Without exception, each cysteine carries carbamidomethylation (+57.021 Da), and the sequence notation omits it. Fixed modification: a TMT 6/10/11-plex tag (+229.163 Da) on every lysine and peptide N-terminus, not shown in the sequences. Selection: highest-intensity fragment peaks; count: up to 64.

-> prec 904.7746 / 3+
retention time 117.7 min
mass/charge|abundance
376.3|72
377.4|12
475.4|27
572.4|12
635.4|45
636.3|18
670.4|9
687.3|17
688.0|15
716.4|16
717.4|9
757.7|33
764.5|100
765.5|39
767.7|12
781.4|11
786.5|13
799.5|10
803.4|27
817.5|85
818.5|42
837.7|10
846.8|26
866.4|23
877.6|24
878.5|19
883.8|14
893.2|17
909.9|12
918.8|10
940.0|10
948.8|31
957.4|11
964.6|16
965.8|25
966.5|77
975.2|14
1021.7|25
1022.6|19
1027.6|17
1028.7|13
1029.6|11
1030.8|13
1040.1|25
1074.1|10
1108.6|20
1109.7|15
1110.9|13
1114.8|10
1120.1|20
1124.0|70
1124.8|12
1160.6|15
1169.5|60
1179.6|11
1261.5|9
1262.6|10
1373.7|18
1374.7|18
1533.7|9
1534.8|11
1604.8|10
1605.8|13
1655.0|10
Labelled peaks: 376.3 -> y1, 377.4 -> y1 iso1, 475.4 -> y2, 572.4 -> b3, 635.4 -> y3, 636.3 -> y3 iso1, 670.4 -> y10^2, 687.3 -> b11^2, 716.4 -> b5, 717.4 -> b5 iso1, 764.5 -> y4, 765.5 -> y4 iso1, 767.7 -> b12^2, 799.5 -> b6-H2O, 817.5 -> b6, 818.5 -> b6 iso1, 846.8 -> b14^2, 877.6 -> y5, 918.8 -> b16^2, 948.8 -> y15^2, 964.6 -> y6, 975.2 -> b17^2, 1021.7 -> y7, 1022.6 -> y7 iso1, 1027.6 -> b8, 1028.7 -> b8 iso1, 1108.6 -> y8, 1109.7 -> y8 iso1, 1179.6 -> y9, 1373.7 -> b11, 1374.7 -> b11 iso1, 1533.7 -> b12, 1534.8 -> b12 iso1, 1604.8 -> b13
Top candidate: NIDGSTPLCDACASGSIECVK
ID confidence: very high
Lower-ranked matches: -
PTMs: only the fixed ones
Theoretical neutral mass: 2711.2970 Da
Precursor mass error: +1.8 ppm
Backbone bonds with an ion: 14 of 20
Protein match: Ankyrin repeat and SOCS box protein 13 (ASB13, Q8WXK3)
Species: Homo sapiens
Order not fixed by the main ion series: N1-D3, G4-S5, P7-L8, C9-A11

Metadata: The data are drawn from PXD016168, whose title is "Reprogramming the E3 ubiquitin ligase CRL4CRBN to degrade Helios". In terms of species, the sample is from Homo sapiens. Experimental condition: run type: fraction series; strain: Jurkat; material: cells; health: T-cell acute lymphoblastic leukemia cell line; time: 4 hours; tmt channels: vehicle (DMSO) x3, ALV1 1 µM, ALV2 1 µM; fraction: 19. The peptides come from proteins digested with trypsin. The fragmentation method was CID, and the measurements were made on Orbitrap Fusion Lumos. Low-resolution MS/MS; allow 0.5 m/z on fragment masses.